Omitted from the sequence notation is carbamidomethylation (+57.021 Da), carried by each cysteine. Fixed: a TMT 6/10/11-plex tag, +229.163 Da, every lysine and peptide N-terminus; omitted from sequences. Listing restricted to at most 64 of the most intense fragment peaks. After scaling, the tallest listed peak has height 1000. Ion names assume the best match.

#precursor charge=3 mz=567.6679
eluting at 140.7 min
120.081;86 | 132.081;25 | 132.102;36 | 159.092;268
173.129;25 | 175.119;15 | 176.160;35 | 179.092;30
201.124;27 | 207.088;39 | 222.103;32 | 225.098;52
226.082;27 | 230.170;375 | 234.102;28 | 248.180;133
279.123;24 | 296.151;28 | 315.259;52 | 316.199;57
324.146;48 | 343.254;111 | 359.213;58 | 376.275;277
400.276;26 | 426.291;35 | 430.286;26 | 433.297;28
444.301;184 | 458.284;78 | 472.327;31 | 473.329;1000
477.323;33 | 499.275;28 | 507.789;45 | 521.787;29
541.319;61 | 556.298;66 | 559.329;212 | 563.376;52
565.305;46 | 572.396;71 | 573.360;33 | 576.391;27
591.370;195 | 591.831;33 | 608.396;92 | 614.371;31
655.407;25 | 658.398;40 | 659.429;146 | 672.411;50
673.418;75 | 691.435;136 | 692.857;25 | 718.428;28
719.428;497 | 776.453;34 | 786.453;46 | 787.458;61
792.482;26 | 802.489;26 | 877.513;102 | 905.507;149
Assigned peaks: [(473.329, "y_2"), (719.428, "b_4"), (230.170, "intact tag"), (376.275, "y_1"), (159.092, "immonium W"), (591.370, "b_3"), (444.301, "b_2"), (905.507, "b_5"), (659.429, "y_4"), (691.435, "a_4"), (343.254, "b_1"), (877.513, "a_5"), (120.081, "immonium F"), (572.396, "y_3"), (556.298, "b_7-H2O++"), (225.098, "int HS"), (563.376, "a_3"), (315.259, "a_1"), (324.146, "int WH"), (565.305, "b_7++"), (207.088, "int HS-H2O"), (426.291, "b_2-H2O"), (573.360, "b_3-H2O"), (521.787, "b_6++"), (296.151, "int WH-CO")]
Likeliest peptide: LTFQWHSVPK
Confidence: near certain
Modifications: only the fixed ones | Bonds covered: 9 of 9 | Order not fixed by the main ion series: none

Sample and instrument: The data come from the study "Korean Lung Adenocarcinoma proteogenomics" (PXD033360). Sample species: Homo sapiens. Experimental condition: material: lung tissue; clinical group: never-smoker lung adenocarcinoma without EGFR or ALK alteration; extract: tryptic peptides, high-pH reversed-phase fraction, global proteome; fraction: 4. For digestion, trypsin was used. Acquisition: HCD on Q Exactive.